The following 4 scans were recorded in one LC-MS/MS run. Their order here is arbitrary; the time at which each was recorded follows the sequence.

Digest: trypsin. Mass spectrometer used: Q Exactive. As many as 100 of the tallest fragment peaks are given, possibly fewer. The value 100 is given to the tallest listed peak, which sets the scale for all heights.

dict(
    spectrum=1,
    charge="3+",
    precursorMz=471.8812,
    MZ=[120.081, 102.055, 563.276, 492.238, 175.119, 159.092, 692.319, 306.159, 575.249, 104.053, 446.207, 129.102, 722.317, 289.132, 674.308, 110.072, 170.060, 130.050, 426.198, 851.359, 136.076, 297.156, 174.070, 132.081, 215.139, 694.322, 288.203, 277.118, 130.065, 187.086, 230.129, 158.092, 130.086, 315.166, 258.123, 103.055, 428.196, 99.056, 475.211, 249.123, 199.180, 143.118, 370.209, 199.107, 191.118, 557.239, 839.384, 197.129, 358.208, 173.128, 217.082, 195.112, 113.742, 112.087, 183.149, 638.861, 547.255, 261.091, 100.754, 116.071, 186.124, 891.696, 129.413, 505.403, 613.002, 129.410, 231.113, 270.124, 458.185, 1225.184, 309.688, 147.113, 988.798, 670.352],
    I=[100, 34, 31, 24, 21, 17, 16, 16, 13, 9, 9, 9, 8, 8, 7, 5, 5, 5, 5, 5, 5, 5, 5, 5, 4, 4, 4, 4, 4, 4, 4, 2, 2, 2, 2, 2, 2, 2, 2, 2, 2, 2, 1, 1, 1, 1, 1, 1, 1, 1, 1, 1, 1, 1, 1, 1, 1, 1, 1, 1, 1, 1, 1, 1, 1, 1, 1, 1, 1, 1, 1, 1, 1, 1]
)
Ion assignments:
| m/z | ion |
|---|---|
| 102.055 | imm. E |
| 104.053 | imm. M |
| 112.087 | imm. R-NH3 |
| 120.081 | imm. F |
| 158.092 | y1-NH3 |
| 159.092 | imm. W |
| 175.119 | y1 |
| 230.129 | int. AW-CO |
| 249.123 | int. FE-CO |
| 258.123 | int. AW |
| 277.118 | int. FE |
| 289.132 | y2-NH3 |
| 306.159 | y2 |
| 475.211 | y3-NH3 |
| 492.238 | y3 |
| 547.255 | a5 |
| 557.239 | b5-H2O |
| 563.276 | y4 |
| 575.249 | b5 |
| 674.308 | y5-H2O |
| 692.319 | y5 |
| 694.322 | a6 |
| 722.317 | b6 |
| 839.384 | y6 |
| 851.359 | b7 |
Proposed peptides:
  LAEM(ox)NFEAWMR | 0.99
Retention time: 71.2 min

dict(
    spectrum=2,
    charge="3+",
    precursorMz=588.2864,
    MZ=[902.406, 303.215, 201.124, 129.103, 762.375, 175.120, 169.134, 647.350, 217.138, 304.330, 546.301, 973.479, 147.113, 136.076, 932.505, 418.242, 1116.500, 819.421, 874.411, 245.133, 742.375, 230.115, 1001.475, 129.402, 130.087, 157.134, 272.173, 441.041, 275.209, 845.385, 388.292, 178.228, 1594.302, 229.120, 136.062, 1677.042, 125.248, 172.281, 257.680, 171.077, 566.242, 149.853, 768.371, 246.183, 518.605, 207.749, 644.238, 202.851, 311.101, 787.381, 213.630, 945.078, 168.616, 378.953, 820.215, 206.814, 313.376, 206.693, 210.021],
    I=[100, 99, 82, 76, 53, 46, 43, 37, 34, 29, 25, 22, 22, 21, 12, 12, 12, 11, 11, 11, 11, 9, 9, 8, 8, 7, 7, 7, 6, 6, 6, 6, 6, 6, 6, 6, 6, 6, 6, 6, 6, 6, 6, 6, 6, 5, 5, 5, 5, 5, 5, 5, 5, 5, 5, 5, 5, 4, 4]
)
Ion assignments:
| m/z | ion |
|---|---|
| 175.120 | y1 |
| 201.124 | a2 |
| 229.120 | b2 |
| 230.115 | int. TQ |
| 303.215 | y2 |
| 418.242 | y3 |
| 546.301 | y4 |
| 647.350 | y5 |
| 742.375 | b6 |
| 762.375 | y6 |
| 845.385 | b7 |
| 874.411 | a8 |
| 902.406 | b8 |
| 973.479 | a9 |
| 1001.475 | b9 |
| 1116.500 | b10 |
Proposed peptides:
  DLIRDECGVDTQDKR | 0.99
Retention time: 45.3 min

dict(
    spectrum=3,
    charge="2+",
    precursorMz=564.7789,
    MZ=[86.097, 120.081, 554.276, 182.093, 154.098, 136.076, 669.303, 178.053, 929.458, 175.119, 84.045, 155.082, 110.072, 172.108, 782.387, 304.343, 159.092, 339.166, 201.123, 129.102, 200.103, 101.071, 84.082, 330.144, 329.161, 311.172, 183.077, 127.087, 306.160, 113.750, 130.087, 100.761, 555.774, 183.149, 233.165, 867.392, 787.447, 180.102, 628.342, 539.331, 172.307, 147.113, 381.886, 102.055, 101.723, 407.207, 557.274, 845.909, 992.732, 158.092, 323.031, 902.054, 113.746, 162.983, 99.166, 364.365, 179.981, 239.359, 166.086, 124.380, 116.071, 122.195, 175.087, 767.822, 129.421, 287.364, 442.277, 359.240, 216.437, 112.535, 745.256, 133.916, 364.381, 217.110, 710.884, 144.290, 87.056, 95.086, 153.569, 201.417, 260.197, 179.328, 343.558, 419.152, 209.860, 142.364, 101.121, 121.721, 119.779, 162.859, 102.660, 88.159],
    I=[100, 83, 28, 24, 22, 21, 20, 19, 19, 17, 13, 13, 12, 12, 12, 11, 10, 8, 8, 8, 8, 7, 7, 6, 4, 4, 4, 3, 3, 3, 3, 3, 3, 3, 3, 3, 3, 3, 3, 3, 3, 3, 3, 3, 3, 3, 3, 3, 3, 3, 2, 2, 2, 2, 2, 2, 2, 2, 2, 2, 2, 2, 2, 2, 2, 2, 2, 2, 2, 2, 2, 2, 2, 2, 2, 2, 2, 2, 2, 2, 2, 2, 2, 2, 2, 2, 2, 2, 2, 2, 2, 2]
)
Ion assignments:
| m/z | ion |
|---|---|
| 84.045 | imm. Q-NH3 |
| 86.097 | imm. L/I |
| 101.071 | a1 |
| 120.081 | imm. F |
| 158.092 | y1-NH3 |
| 172.108 | a2 |
| 175.119 | y1 |
| 182.093 | b2-H2O |
| 183.077 | b2-NH3 |
| 200.103 | b2 |
| 329.161 | b3-H2O |
| 330.144 | b3-NH3 |
| 407.207 | y3 |
| 554.276 | y4 |
| 555.774 | p-H2O^2+ |
| 557.274 | b5-H2O |
| 669.303 | y5 |
| 782.387 | y6 |
| 929.458 | y7 |
Proposed peptides:
  QAFLDFMTR | 0.99
Retention time: 82.2 min

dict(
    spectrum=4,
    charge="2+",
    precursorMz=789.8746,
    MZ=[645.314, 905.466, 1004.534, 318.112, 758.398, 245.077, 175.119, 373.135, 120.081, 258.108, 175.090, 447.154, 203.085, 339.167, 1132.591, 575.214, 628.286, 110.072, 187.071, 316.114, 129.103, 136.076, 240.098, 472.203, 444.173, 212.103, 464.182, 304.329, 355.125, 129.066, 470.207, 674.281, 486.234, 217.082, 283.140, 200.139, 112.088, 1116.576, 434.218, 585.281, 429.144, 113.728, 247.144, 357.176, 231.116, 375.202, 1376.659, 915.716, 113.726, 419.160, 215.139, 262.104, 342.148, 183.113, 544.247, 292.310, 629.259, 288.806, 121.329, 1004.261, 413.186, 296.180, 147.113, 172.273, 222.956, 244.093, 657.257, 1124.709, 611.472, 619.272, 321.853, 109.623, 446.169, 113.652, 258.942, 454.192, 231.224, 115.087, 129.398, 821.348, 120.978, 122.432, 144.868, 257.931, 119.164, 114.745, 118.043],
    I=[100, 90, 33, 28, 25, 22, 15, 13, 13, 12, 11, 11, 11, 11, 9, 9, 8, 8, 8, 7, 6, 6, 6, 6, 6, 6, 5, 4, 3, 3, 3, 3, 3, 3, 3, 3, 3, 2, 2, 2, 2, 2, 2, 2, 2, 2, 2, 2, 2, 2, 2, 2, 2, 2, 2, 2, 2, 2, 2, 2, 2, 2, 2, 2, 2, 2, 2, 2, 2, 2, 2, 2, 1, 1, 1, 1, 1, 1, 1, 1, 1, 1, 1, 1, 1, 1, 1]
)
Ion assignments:
| m/z | ion |
|---|---|
| 112.088 | imm. R-NH3 |
| 120.081 | imm. F |
| 129.066 | int. AG |
| 175.090 | a2 |
| 175.119 | y1 |
| 187.071 | int. AD |
| 203.085 | b2 |
| 212.103 | int. PN |
| 217.082 | int. DE-CO |
| 240.098 | int. EQ-H2O |
| 245.077 | int. DE |
| 247.144 | int. VF |
| 258.108 | int. EQ |
| 283.140 | int. PNA |
| 316.114 | int. ADE |
| 318.112 | b3 |
| 339.167 | int. EQV-H2O |
| 355.125 | int. DEQ-H2O |
| 357.176 | int. EQV |
| 373.135 | int. DEQ |
| 375.202 | int. QVF |
| 419.160 | a4 |
| 429.144 | b4-H2O |
| 434.218 | y4 |
| 444.173 | int. ADEQ |
| 447.154 | b4 |
| 472.203 | int. DEQV |
| 575.214 | b5 |
| 628.286 | y6-NH3 |
| 645.314 | y6 |
| 657.257 | b6-NH3 |
| 674.281 | b6 |
| 758.398 | y7 |
| 821.348 | b7 |
| 905.466 | y8 |
| 1004.534 | y9 |
| 1132.591 | y10 |
| 1376.659 | y12 |
Proposed peptides:
  MADEQVFIPNAGMR | 0.99
Retention time: 67.1 min